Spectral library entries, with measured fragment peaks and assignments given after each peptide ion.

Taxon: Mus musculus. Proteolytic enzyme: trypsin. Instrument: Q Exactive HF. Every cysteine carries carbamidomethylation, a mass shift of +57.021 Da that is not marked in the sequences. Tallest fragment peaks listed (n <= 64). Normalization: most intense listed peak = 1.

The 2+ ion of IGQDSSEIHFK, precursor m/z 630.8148
{1147.543, 1.000} [y10],{962.464, 0.984} [y8]
{628.390, 0.841},{634.392, 0.766}
{1073.501, 0.683},{847.437, 0.650} [y7]
{810.334, 0.433},{760.403, 0.313} [y6]
{633.107, 0.281},{431.242, 0.265} [y3]
{1024.467, 0.260},{215.139, 0.254}
{294.182, 0.238} [y2],{536.759, 0.201} [y9-H2O^2]
{1041.553, 0.188},{845.441, 0.178}
{243.134, 0.171},{187.144, 0.168}
{544.326, 0.153} [y4],{1112.514, 0.142}
{681.293, 0.137},{527.263, 0.131} [int. EIHF]
{634.098, 0.121},{129.102, 0.120} [y1-H2O]
{1055.485, 0.118},{175.119, 0.111}
{147.113, 0.107} [y1],{186.088, 0.103}
{178.054, 0.103},{171.113, 0.099} [b2]
{582.223, 0.098},{923.420, 0.097}
{545.765, 0.088} [y9^2],{843.378, 0.085}
{944.461, 0.084} [y8-H2O],{865.480, 0.083}
{673.362, 0.078} [y5],{169.134, 0.078}
{527.755, 0.077},{1073.480, 0.074} [y9-NH3]
{197.129, 0.073},{701.315, 0.073}
{285.135, 0.070},{326.171, 0.064}
{1202.350, 0.063},{414.196, 0.062} [b4]
{169.061, 0.062},{301.114, 0.061} [int. GQD]
{185.165, 0.060},{866.504, 0.060}
{967.444, 0.060} [b9],{299.172, 0.060} [b3]
{201.123, 0.057},{344.183, 0.057}
{130.086, 0.056} [y1-NH3],{284.088, 0.056}
{517.198, 0.053},{213.159, 0.053}
{924.410, 0.053},{684.352, 0.051}
{757.308, 0.051},{565.271, 0.050} [y10-H2O^2]
{582.330, 0.049},{682.284, 0.048}
Certainty: near certain, 99%